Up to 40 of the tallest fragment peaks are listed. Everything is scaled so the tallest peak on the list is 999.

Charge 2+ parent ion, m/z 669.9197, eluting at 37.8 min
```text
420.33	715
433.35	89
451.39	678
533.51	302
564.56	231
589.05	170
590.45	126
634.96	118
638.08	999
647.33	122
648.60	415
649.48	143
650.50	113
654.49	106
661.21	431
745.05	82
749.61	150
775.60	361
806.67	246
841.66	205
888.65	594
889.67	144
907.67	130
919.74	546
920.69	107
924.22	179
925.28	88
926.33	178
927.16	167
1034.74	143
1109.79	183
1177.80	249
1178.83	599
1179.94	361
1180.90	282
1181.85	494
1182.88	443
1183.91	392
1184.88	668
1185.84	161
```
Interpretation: [+304.2071]-DLGGQIK[+304.2071] (98%)
Modifications: a TMTpro tag on the N-terminus and a TMTpro tag on K7
Theoretical neutral mass: 1337.8164 Da
Intensity explained: 40%
Backbone bonds with an ion: 5 of 6
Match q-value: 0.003
From protein: Origin recognition complex subunit 3 (ORC3, Q9UBD5)
Position in protein: 90-96
Residues the ladder does not order: G4-Q5
Interpreted peaks: 420.33 is b1 | 451.39 is y1 | 888.65 is b6 | 919.74 is y6 | 661.21 is precursor-H2O²⁺ | 775.60 is b5 | 533.51 is b2 | 806.67 is y5 | 564.56 is y2 | 749.61 is y4 | 889.67 is b6 isotope | 590.45 is b3 | 920.69 is y6 isotope | 433.35 is y1-H2O

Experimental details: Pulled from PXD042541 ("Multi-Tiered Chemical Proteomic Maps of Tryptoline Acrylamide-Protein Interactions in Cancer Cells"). Species: Homo sapiens. Experimental condition: strain: Ramos; material: cells. Digestion protease: trypsin. Fragmentation type: CID. Fragment masses are of low resolution, good to about 0.5 m/z.